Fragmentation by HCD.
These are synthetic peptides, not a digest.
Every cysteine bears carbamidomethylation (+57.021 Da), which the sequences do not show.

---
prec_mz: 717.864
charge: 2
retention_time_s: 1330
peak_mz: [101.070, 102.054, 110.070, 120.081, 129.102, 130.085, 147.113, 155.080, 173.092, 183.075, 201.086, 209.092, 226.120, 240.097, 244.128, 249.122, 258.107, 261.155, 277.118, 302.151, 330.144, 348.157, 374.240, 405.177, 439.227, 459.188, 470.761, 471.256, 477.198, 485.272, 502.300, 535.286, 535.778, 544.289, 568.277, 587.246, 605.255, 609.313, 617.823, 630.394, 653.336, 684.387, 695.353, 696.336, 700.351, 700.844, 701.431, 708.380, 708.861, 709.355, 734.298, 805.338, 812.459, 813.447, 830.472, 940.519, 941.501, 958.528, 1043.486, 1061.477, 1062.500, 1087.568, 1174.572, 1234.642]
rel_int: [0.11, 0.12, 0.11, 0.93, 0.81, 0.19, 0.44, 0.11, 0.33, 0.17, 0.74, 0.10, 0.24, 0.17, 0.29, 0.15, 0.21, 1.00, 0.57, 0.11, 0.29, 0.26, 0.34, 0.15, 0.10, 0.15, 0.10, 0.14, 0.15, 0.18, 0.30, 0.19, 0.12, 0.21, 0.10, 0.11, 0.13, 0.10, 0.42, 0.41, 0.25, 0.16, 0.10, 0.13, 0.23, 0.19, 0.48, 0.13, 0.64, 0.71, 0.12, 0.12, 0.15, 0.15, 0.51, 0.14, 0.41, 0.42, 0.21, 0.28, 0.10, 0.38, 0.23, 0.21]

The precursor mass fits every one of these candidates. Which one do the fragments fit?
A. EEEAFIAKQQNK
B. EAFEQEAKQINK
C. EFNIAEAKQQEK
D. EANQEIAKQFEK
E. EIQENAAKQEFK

Select B (EAFEQEAKQINK). How many b and y ions does each candidate match? 4 for A, 21 for B, 3 for C, 5 for D and 2 for E.

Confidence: secure, 99%
Peak annotations:
  101.070 Imm-Q
  102.054 a1
  120.081 Imm-F
  129.102 y1-H2O
  130.085 y1-NH3
  147.113 y1
  173.092 a2
  183.075 b2-H2O
  201.086 b2
  240.097 internal-EQ-H2O
  244.128 y2-NH3
  249.122 internal-FE-CO
  258.107 internal-EQ
  261.155 y2
  277.118 internal-FE
  330.144 b3-H2O
  348.157 b3
  374.240 y3
  405.177 internal-FEQ
  459.188 b4-H2O
  470.761 y8-H2O 2+
  471.256 y8-NH3 2+
  477.198 b4
  485.272 y4-NH3
  502.300 y4
  535.286 y9-H2O 2+
  535.778 y9-NH3 2+
  544.289 y9 2+
  587.246 b5-H2O
  605.255 b5
  609.313 y10-NH3 2+
  617.823 y10 2+
  630.394 y5
  653.336 y11 2+
  701.431 y6
  708.861 precursor-H2O 2+
  709.355 precursor-NH3 2+
  734.298 b6
  805.338 b7
  812.459 y7-H2O
  813.447 y7-NH3
  830.472 y7
  940.519 y8-H2O
  941.501 y8-NH3
  958.528 y8
  1043.486 b9-H2O
  1061.477 b9
  1087.568 y9
  1174.572 b10
  1234.642 y10